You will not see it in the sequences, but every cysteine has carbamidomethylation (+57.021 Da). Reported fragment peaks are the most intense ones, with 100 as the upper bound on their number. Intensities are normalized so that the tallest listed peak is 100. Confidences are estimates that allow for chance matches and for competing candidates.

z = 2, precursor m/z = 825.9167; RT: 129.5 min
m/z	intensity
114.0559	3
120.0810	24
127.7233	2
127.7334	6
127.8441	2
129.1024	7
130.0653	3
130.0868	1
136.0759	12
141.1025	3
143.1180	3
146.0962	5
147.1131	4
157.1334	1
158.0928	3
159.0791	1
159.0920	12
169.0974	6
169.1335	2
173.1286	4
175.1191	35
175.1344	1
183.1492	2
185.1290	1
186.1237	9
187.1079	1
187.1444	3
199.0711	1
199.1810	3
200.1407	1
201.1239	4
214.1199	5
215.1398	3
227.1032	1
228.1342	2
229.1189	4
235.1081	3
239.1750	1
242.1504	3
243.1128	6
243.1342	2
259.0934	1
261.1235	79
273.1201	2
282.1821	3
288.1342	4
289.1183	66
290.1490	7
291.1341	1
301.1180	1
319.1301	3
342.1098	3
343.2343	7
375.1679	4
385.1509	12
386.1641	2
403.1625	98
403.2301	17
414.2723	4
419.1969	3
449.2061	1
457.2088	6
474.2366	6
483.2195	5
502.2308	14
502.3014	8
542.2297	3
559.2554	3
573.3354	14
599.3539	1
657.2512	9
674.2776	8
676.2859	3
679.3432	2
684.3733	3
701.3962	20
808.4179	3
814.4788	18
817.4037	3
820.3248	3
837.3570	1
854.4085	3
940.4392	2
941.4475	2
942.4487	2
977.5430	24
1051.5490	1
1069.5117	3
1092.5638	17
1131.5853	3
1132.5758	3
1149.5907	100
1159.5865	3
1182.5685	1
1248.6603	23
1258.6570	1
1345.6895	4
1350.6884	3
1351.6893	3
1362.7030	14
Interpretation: [Delta:H(2)C(2)]-DFNVGDYIQAVLDR, probability 0.80
Measured neutral mass: 1649.819 Da
Assigned peaks: 175.1191: y1, 290.1490: y2, 403.2301: y3, 502.3014: y4, 573.3354: y5, 701.3962: y6, 814.4788: y7, 977.5430: y8, 1092.5638: y9, 1149.5907: y10, 1248.6603: y11, 1362.7030: y12, 289.1183: b2, 403.1625: b3, 502.2308: b4, 559.2554: b5, 674.2776: b6, 158.0928: y1-NH3, 273.1201: y2-NH3, 684.3733: y6-NH3, 1131.5853: y10-H2O, 1132.5758: y10-NH3, 1345.6895: y12-NH3, 385.1509: b3-H2O, 542.2297: b5-NH3, 657.2512: b6-NH3, 820.3248: b7-NH3, 114.0559: a1, 261.1235: a2, 375.1679: a3, 474.2366: a4, 817.4037: parent-NH3²⁺, 186.1237: internal-NV-CO, 201.1239: internal-LD-CO, 214.1199: internal-NV, 229.1189: internal-LD, 242.1504: internal-IQ, 449.2061: internal-GDYI, 120.0810: immonium F, 136.0759: immonium Y

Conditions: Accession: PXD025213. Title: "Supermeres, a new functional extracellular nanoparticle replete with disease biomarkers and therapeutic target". Organism: Homo sapiens. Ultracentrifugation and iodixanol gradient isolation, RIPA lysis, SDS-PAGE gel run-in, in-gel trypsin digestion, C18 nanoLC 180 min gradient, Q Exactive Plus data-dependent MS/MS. Peptides were generated by digestion with trypsin. Instrument used: Q Exactive Plus. Fragmentation used: HCD.